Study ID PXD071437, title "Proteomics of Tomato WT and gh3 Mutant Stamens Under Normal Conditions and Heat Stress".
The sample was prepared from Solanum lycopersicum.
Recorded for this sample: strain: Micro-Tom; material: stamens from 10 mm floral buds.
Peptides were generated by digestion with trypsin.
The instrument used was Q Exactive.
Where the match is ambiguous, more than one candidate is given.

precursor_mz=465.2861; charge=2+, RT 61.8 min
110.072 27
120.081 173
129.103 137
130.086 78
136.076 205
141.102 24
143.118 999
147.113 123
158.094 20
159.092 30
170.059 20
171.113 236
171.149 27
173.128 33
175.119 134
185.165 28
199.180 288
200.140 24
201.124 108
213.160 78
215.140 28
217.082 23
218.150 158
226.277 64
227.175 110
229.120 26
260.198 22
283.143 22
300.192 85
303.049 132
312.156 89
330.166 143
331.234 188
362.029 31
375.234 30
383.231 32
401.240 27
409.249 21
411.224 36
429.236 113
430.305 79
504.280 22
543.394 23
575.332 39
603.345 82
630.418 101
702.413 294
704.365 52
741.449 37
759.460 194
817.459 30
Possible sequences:
- GIESLVIAK: high
PTMs: none
Calculated monoisotopic mass: 928.5593 Da
Error: -1.8 ppm
Matched intensity: 59%
Bonds covered: 6 of 8
Protein match: Protein disulfide-isomerase (LOC101257830, A0A3Q7IZQ5)
Taxon: Solanum lycopersicum
Measured neutral mass: 928.558 Da
Fragment assignments: 129.103 (y1-H2O+), 130.086 (y1-NH3+), 143.118 (a2+), 147.113 (y1+), 171.113 (b2+), 185.165 (int(LV-CO)), 200.140 (y2-H2O+), 201.124 (y2-NH3+), 213.160 (int(LV)), 217.082 (int(ES)), 218.150 (y2+), 300.192 (int(SLV)), 312.156 (int(IES-H2O)), 330.166 (int(IES)), 331.234 (y3+), 429.236 (int(ESLV)), 430.305 (y4+), 630.418 (y6+), 741.449 (y7-H2O+), 759.460 (y7+)